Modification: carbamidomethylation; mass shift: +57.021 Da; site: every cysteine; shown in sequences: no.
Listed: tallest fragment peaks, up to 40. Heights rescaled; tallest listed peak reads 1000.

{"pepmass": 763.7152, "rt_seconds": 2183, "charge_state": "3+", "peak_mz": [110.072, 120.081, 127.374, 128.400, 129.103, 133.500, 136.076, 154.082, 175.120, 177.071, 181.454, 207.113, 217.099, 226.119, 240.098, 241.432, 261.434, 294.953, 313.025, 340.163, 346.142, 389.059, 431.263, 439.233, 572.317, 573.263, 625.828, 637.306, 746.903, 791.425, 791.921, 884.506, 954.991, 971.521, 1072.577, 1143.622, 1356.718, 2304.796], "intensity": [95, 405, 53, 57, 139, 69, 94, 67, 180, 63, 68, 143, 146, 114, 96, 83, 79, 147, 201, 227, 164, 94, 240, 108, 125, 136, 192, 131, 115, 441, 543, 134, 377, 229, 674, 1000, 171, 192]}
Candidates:
#1 FSEQGGTPQNVATSSSLTAHLR at M+1	90%
Mods: none | Formula: C96H154N30O35 | Calculated mass: 2287.1193 Da | Matched intensity: 65% | Species: Homo sapiens | Neutral mass: 2288.124 Da (M+1 peak) | Order taken from the database: F1-T7, P8-Q9, N10-V11, S15-L21
Fragment annotation:
mz,ion
1143.62,y11
1072.58,y10
791.92,y15^2+ iso1
791.43,y15^2+
120.08,immonium F
971.52,y9
340.16,PQN internal
175.12,y1
1356.72,y13
346.14,b3-H2O
217.10,b2-H2O
207.11,a2
884.51,y8
572.32,y11^2+
226.12,PQ internal
439.23,PQNV internal
110.07,immonium H

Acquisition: The sample analysed here came from Homo sapiens. Proteins were cut into peptides with trypsin. Frag. method: HCD.